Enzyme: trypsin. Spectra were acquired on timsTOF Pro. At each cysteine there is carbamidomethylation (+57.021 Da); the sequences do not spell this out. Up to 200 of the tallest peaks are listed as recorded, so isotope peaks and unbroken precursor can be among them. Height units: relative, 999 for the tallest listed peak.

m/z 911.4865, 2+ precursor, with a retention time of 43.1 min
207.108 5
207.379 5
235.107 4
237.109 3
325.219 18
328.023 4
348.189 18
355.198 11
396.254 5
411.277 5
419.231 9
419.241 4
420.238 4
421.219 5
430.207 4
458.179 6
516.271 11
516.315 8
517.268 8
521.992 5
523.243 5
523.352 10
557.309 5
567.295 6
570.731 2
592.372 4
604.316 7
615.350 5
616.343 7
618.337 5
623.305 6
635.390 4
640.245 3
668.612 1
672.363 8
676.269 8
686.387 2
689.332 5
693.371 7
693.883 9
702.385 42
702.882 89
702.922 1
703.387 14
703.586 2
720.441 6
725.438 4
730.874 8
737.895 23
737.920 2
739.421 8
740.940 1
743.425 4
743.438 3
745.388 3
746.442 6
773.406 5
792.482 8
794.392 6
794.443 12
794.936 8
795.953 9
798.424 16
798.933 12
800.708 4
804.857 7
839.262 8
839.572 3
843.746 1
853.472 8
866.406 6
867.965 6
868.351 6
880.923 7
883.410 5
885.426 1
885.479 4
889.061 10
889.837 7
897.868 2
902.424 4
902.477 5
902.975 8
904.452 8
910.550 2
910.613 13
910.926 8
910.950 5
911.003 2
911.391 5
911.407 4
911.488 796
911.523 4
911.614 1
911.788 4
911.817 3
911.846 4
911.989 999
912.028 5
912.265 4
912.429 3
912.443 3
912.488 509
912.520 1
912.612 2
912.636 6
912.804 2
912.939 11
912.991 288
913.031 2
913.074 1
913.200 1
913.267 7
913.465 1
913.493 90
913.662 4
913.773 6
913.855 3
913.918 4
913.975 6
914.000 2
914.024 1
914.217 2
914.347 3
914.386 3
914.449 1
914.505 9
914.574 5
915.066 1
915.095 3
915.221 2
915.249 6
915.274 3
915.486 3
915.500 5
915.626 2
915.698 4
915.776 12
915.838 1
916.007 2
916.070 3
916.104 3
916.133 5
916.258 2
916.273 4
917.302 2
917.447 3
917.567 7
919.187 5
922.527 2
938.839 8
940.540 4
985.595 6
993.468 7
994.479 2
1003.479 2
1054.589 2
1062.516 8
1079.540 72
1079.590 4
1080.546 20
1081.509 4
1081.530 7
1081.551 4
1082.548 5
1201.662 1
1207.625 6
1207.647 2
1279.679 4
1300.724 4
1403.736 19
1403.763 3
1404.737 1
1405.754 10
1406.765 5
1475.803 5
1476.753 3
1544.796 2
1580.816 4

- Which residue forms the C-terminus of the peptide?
  Arginine (R)

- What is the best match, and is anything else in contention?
  SFLAPVKPVNFVSSSSR, probability 0.99

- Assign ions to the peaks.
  {"523.243": "y5", "883.410": "y8 +NFV", "1079.540": "y10 +PV", "1207.625": "y11 +K", "604.316": "y11 2+", "1403.763": "y13 +PV", "702.385": "y13 2+", "737.895": "y14 2+ +A", "794.443": "y15 2+ +L", "867.965": "y16 2+ +F", "235.107": "b2 +SF", "348.189": "b3 +L", "419.231": "b4 +A", "516.271": "b5 +P", "615.350": "b6 +V", "743.438": "b7 +K", "693.883": "b13 2+", "866.406": "y8-NH3", "1062.516": "y10-NH3", "693.371": "y13-H2O 2+", "725.438": "b7-H2O", "922.527": "b9-NH3", "207.108": "a2", "902.477": "prec-H2O 2+", "902.975": "prec-NH3 2+", "911.488": "prec 2+", "325.219": "internal PVK", "396.254": "internal APVK", "420.238": "b4 M+1", "1080.546": "y10 M+1", "1081.551": "y10 M+2"}

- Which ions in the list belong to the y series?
  y5, y8, y10, y11, y13, y14, y15 and y16.

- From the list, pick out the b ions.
  b2, b3, b4, b5, b6, b7 and b13.